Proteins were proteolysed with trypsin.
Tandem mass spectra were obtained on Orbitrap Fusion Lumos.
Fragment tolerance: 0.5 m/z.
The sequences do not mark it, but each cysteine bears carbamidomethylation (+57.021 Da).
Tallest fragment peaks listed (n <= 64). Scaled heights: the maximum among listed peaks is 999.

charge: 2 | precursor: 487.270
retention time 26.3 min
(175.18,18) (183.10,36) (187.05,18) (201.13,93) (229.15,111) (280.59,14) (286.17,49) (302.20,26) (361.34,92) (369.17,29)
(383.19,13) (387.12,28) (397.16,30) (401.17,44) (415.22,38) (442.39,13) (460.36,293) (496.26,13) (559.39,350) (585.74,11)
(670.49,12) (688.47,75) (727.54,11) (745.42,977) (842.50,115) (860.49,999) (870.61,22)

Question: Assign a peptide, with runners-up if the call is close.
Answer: IDGEVVSVR 0.99

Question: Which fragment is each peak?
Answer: y8+ at 860.49, y7+ at 745.42, y5+ at 559.39, y4+ at 460.36, y8-H2O+ at 842.50, b2+ at 229.15, a2+ at 201.13, y3+ at 361.34, y6+ at 688.47, b3+ at 286.17, b4+ at 415.22, b4-H2O+ at 397.16, y1+ at 175.18, b5-H2O+ at 496.26

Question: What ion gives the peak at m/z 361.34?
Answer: The peak at m/z 361.34 belongs to y3+, i.e. the last 3 residues (SVR), charge 1+.

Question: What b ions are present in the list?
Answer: b2, b3 and b4.